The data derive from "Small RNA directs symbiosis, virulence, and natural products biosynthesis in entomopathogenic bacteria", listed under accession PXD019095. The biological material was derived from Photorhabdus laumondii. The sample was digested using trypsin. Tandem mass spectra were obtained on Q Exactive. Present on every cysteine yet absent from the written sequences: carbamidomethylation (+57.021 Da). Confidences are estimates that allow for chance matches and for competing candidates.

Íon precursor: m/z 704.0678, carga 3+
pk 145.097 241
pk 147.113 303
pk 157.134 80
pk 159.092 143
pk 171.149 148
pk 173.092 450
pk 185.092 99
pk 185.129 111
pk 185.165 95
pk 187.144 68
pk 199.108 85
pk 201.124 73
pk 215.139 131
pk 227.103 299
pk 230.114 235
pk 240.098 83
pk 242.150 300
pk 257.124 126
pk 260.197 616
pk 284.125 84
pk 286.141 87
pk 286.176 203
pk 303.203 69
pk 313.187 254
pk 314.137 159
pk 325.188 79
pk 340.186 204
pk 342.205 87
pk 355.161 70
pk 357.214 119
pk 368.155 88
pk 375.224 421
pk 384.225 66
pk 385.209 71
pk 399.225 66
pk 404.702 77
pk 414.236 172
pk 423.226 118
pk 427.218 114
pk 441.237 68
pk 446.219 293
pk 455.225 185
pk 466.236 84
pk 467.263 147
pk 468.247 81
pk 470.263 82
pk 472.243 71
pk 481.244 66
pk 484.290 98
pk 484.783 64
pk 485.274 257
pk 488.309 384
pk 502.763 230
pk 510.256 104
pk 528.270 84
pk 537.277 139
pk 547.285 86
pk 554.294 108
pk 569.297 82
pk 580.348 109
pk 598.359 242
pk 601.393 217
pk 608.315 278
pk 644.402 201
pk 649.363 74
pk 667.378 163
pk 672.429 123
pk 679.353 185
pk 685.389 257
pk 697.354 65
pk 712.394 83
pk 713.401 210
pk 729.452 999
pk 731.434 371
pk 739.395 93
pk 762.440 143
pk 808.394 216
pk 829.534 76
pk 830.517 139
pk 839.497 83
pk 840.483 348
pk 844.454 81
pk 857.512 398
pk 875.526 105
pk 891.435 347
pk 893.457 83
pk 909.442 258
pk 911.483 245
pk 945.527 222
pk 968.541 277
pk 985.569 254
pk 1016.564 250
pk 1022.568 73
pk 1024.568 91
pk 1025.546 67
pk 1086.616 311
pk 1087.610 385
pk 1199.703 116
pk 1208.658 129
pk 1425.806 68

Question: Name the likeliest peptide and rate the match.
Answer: TALQALSPELTQQGAIIDLK
Confidence: highly likely

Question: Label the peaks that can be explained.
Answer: {"147.113": "y1", "260.197": "y2", "375.224": "y3", "488.309": "y4", "601.393": "y5", "672.429": "y6", "729.452": "y7", "857.512": "y8", "985.569": "y9", "1086.616": "y10", "1199.703": "y11", "1425.806": "y13", "713.401": "y13²⁺", "173.092": "b2", "286.176": "b3", "414.236": "b4", "485.274": "b5", "598.359": "b6", "685.389": "b7", "911.483": "b9", "1024.568": "b10", "357.214": "y3-H2O", "839.497": "y8-H2O", "840.483": "y8-NH3", "968.541": "y9-NH3", "467.263": "b5-H2O", "468.247": "b5-NH3", "580.348": "b6-H2O", "667.378": "b7-H2O", "145.097": "a2", "157.134": "AL-CO internal", "185.092": "SP internal", "185.129": "AL internal", "187.144": "LT-CO internal", "199.108": "PE-CO internal", "201.124": "LS internal", "215.139": "LT internal", "227.103": "PE internal", "230.114": "TQ internal", "242.150": "LQ internal", "257.124": "QQ internal", "313.187": "ALQ internal", "314.137": "SPE internal", "340.186": "PEL internal", "342.205": "IID internal", "384.225": "ALQA internal", "427.218": "LSPE internal", "441.237": "PELT internal", "472.243": "ELTQ internal", "569.297": "PELTQ internal", "697.354": "PELTQQ internal", "1087.610": "y10 iso1"}

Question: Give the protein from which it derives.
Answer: Iron-regulated protein (GPY51_00955, A0A6L9JE22), residues 34 to 53.

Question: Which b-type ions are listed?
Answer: b2, b3, b4, b5, b6, b7, b9 and b10.

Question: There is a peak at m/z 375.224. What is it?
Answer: Peak m/z 375.224 -> y3: the last 3 residues (DLK), charge 1+.